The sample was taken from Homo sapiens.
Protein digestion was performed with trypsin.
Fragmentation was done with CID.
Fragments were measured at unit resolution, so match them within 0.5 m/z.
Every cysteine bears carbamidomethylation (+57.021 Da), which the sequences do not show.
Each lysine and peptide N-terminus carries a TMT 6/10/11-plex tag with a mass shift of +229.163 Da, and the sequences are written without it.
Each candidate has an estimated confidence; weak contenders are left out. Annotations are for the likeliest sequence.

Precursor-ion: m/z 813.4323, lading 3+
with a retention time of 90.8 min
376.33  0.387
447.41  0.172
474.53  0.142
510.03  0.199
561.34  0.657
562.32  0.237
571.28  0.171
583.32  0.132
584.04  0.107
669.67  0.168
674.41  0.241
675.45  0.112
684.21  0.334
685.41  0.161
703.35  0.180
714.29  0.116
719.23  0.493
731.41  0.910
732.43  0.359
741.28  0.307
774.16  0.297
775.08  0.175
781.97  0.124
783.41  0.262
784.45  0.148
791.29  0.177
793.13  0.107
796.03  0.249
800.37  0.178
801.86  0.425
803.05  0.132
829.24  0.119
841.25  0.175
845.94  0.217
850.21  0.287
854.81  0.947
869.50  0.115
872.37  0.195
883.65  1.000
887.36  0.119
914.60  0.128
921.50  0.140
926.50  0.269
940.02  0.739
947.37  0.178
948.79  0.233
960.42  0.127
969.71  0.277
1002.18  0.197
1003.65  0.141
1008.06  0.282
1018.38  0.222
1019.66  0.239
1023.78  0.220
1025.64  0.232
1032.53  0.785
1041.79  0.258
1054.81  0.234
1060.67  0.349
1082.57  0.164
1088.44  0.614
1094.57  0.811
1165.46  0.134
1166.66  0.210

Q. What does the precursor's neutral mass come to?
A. Mass (neutral) 2437.275 Da, computed as (m/z − 1.00728) × 3.

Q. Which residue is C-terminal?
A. K, lysine.

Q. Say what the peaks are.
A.
376.33	y1
447.41	y2
561.34	y3
562.32	y3 M+1
674.41	y4
675.45	y4 M+1
719.23	b11²⁺
731.41	y5
732.43	y5 M+1
783.41	b5-NH3
784.45	b5-NH3 M+1
796.03	b13-H2O²⁺
800.37	b5
854.81	b14²⁺
869.50	y7-H2O
887.36	y7
947.37	b6
1018.38	b7
1165.46	b8

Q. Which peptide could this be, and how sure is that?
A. {"DPMNLFAFGDVDGVGINAK": "confident"}

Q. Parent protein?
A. NHL repeat-containing protein 2 (NHLRC2, Q8NBF2), residues 455 to 473.